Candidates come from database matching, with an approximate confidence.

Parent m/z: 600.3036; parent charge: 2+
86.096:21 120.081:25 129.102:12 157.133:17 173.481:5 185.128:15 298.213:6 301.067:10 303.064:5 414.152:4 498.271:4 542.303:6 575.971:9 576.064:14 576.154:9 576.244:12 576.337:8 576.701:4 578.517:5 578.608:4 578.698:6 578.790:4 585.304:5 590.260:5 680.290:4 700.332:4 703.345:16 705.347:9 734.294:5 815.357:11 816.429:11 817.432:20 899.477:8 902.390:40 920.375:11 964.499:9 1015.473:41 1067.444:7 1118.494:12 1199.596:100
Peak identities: 498.27 -> y(4), 585.30 -> y(5), 700.33 -> y(6), 815.36 -> y(7), 902.39 -> y(8), 1015.47 -> y(9), 185.13 -> b(2), 298.21 -> b(3), 157.13 -> a(2), 1199.60 -> precursor, 86.10 -> imm(L/I), 120.08 -> imm(F)
Candidate: ALLSDDSKFGF
Estimated confidence: secure, 99%
Other contenders: none
Formula: C55H82N12O18; Precursor mass error: +4.7 ppm; Cleavages seen: 6 of 10; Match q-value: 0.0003; Protein: Eukaryotic peptide chain release factor subunit 1 (ETF1, P62495); Location: 138-148; Organism: Homo sapiens; Observed mass: 1198.593 Da; Residues the ladder does not order: A1-L2, K8-F11

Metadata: The sample derives from Homo sapiens. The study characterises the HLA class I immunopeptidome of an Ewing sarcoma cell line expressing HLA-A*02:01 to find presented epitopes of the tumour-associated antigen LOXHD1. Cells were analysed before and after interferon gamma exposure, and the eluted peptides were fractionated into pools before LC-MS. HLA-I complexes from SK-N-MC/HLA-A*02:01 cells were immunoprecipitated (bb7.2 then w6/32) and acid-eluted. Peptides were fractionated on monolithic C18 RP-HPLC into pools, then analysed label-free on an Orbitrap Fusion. Conditions of this sample: run type: fraction series; strain: SK-N-MC expressing HLA-A*02:01; material: cells; health: Ewing sarcoma; treatment: untreated; extract: HLA class I peptides (bb7.2 immunoprecipitation); fraction: 7. Protease digestion: not performed. Spectra were acquired on Orbitrap Fusion.